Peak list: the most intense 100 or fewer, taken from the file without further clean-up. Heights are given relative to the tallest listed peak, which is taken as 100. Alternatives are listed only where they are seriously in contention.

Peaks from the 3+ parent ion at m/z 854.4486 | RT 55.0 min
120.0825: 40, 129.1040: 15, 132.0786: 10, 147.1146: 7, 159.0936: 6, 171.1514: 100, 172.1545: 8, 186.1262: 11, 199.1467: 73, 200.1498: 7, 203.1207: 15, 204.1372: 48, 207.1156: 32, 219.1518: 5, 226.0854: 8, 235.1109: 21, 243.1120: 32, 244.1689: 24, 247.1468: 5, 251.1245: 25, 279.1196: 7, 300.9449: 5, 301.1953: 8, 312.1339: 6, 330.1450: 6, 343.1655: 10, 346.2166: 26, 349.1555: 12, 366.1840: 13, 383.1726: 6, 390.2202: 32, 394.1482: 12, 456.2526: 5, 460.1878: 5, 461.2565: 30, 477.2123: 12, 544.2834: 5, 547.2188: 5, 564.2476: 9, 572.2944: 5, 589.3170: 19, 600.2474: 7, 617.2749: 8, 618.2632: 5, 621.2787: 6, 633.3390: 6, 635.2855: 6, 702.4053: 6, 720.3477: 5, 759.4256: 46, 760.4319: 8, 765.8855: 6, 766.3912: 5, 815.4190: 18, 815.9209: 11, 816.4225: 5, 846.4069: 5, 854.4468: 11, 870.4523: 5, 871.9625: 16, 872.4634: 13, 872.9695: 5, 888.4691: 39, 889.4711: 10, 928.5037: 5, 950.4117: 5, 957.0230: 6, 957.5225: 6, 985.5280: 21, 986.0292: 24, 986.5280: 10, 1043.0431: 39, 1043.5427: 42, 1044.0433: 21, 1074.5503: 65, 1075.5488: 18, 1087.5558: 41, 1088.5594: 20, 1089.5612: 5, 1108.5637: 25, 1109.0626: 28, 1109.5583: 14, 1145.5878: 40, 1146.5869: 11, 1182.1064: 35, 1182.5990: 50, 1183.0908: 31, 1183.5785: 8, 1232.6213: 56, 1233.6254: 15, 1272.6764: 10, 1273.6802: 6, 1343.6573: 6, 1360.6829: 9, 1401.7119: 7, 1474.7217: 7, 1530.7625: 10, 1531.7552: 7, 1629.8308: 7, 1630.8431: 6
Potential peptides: {"VVFMDGGLIVEEGKPEEVFNQPK": 0.99}
Modified residues: none | Formula: C116H181N27O36S | Calculated monoisotopic mass: 2560.2883 Da | Precursor mass error: +13.9 ppm | Backbone bonds with an ion: 15 of 22 | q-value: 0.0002 | From protein: Amino acid ABC transporter ATP-binding protein (RAK27_02835, A0AAW9JVS6) | Protein positions: 208-230 | Protein's organism: Carnobacterium maltaromaticum | Observed mass: 2560.324 Da | Order not shown by the fragments: G13-K14, P15-V18, F19-Q21
Annotation: 120.0825 [imm. F], 129.1040 [y1-H2O], 147.1146 [y1], 171.1514 [a2], 172.1545 [a2 M+1], 199.1467 [b2], 200.1498 [b2 M+1], 244.1689 [y2], 343.1655 [internal DGGL], 346.2166 [b3], 394.1482 [internal FMD], 544.2834 [y9²⁺], 633.3390 [y5], 765.8855 [y13²⁺], 766.3912 [y13²⁺ M+1], 815.4190 [y14²⁺], 815.9209 [y14²⁺ M+1], 816.4225 [y14²⁺ M+2], 854.4468 [parent³⁺], 871.9625 [y15²⁺], 872.4634 [y15²⁺ M+1], 872.9695 [y15²⁺ M+2], 928.5037 [y16²⁺], 957.0230 [y17²⁺], 957.5225 [y17²⁺ M+1], 985.5280 [y18²⁺], 986.0292 [y18²⁺ M+1], 986.5280 [y18²⁺ M+2], 1043.0431 [y19²⁺], 1043.5427 [y19²⁺ M+1], 1044.0433 [y19²⁺ M+2], 1087.5558 [y9], 1088.5594 [y9 M+1], 1089.5612 [y9 M+2], 1108.5637 [y20²⁺], 1109.0626 [y20²⁺ M+1], 1109.5583 [y20²⁺ M+2], 1182.1064 [y21²⁺], 1182.5990 [y21²⁺ M+1], 1183.0908 [y21²⁺ M+2], 1272.6764 [y11], 1273.6802 [y11 M+1], 1401.7119 [y12], 1530.7625 [y13], 1531.7552 [y13 M+1], 1629.8308 [y14], 1630.8431 [y14 M+1]
Probably mixed in: SFNQSAWEGLQAWGK, charge 2, m/z 854.92; its peaks: 204.1372 [y2], 235.1109 [b2], 349.1555 [b3], 390.2202 [y3], 461.2565 [y4], 477.2123 [b4], 564.2476 [b5], 589.3170 [y5], 635.2855 [b6], 702.4053 [y6], 759.4256 [y7], 888.4691 [y8], 950.4117 [b8], 1074.5503 [y9], 1145.5878 [y10], 1232.6213 [y11], 1360.6829 [y12], 1474.7217 [y13]

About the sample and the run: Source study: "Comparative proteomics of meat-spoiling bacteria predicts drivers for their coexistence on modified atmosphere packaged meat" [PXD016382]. The sample: material: bacterial cells; medium: meat simulation medium; time: exponential growth phase. Digestion was done with trypsin. These are HCD spectra acquired on Q Exactive HF-X.